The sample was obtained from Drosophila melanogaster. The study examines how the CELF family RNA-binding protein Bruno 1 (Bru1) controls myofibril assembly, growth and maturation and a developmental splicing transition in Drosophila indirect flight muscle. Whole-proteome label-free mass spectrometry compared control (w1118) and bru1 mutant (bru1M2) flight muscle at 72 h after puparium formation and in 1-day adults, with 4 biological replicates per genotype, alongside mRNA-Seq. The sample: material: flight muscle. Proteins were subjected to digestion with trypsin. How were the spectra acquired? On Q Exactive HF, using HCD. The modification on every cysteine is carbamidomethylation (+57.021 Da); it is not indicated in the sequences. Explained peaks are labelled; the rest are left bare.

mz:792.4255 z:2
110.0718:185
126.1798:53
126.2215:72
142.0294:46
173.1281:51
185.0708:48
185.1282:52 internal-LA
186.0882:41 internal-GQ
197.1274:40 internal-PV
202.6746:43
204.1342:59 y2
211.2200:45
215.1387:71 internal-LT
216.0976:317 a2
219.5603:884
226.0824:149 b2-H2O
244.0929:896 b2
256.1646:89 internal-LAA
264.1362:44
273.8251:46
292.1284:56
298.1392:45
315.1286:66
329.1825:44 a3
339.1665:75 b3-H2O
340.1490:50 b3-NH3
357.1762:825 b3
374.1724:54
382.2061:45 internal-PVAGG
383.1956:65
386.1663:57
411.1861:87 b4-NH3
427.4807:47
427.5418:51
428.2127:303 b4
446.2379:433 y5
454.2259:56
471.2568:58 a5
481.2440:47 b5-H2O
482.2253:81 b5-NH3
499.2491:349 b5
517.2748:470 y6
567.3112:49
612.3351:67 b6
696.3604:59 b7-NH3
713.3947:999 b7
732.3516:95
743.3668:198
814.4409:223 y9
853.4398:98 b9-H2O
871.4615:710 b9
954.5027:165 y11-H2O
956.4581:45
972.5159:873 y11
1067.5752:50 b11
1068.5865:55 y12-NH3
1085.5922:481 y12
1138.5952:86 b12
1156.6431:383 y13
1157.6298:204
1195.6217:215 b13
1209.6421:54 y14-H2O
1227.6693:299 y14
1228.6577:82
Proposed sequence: NELAALTGTPVAGGQGK - confident, 99%
Calculated monoisotopic mass: 1582.8315 Da | From protein: Methionine--tRNA ligase, cytoplasmic (MetRS, A1ZBE9) | Location: 1001-1017 | Neutral mass: 1582.836 Da